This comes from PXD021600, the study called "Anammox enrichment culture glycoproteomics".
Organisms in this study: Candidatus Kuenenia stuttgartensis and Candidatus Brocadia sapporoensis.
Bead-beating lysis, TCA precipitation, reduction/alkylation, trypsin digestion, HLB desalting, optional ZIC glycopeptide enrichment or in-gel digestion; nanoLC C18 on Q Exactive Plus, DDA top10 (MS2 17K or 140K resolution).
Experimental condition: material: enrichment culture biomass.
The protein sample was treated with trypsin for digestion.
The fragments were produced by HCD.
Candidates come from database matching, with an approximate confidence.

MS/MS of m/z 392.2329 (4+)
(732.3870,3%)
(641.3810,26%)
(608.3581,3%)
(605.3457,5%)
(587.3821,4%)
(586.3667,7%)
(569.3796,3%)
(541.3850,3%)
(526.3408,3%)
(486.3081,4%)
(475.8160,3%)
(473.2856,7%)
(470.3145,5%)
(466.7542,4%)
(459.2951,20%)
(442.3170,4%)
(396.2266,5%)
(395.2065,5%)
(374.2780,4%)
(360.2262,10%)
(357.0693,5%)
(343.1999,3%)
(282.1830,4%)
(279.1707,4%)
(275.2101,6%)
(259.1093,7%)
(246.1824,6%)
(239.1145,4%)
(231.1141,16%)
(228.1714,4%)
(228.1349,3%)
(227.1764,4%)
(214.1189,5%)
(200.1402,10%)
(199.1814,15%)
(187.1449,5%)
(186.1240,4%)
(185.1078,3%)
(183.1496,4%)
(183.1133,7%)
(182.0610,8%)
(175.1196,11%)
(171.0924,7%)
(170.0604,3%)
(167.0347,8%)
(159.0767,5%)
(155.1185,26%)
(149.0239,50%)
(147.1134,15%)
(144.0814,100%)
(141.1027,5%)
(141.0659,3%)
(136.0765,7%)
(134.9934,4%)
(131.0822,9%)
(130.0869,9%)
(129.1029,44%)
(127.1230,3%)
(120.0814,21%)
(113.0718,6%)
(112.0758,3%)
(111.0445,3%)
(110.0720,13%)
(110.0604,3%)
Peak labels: {"y1": 147.1134, "y2": 275.2101, "y3": 374.2780, "y5": 587.3821, "y8^2": 475.8160, "y9^2": 526.3408, "b2": 159.0767, "y1-H2O": 129.1029, "y1-NH3": 130.0869, "b2-H2O": 141.0659, "a2": 131.0822, "imm(H)": 110.0720}
Ranked matches:
1) GTENLTHLINVVKK: probable
Modifications: none
Calculated mass: 1564.8937 Da
Mass error: +5.6 ppm
Explained intensity: 19%
Organism: Kuenenia stuttgartiensis
Precursor neutral mass: 1564.902 Da
Stretches of unproven order: G1-T2, E3-L5, H7-I9, N10-V11